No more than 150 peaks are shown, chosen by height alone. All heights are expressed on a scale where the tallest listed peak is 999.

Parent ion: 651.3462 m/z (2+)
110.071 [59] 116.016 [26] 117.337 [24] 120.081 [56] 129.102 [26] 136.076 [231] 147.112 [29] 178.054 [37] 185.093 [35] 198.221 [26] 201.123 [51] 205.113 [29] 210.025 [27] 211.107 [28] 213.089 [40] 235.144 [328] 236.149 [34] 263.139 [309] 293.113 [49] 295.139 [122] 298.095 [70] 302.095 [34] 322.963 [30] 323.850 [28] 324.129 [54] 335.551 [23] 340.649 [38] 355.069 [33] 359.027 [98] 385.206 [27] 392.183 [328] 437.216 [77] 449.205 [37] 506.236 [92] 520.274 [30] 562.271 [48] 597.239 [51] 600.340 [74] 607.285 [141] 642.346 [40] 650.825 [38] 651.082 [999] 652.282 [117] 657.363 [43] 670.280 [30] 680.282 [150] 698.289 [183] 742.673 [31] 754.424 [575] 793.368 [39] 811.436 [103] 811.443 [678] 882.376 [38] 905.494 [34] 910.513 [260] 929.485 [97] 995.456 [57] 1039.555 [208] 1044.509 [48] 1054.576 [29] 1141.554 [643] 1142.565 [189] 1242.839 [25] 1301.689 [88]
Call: VYEVGPGPGGITR, 99%
Mods: none | Formula: C58H92N16O18 | Precursor mass error: +0.2 ppm | Bonds covered: 5 of 12 | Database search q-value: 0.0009 | Source protein: Dimethyladenosine transferase 1, mitochondrial (TFB1M, Q8WVM0) | Location: 59-71 | Taxon: Homo sapiens | Measured neutral mass: 1300.678 Da | Order not fixed by the main ion series: V1-Y2, G7-R13
Peak assignments: 657.363 is y7 | 754.424 is y8 | 811.443 is y9 | 910.513 is y10 | 1039.555 is y11 | 263.139 is b2 | 392.183 is b3 | 235.144 is a2 | 642.346 is precursor-H2O²⁺ | 1301.689 is precursor | 293.113 is internal YE | 449.205 is internal YEVG | 136.076 is Imm-Y | 236.149 is a2 isotope

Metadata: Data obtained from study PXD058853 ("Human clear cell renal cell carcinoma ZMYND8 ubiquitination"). The origin of the sample is Homo sapiens. Experimental condition: strain: HEK293T; material: cell lysate immunoprecipitate; genotype: overexpression of tagged ZMYND8, ubiquitin and SPOP. Digest: trypsin. What were the spectra measured on? LTQ Orbitrap Elite. Fragment m/z values are singly charged equivalents where a charge could be assigned, and as recorded otherwise.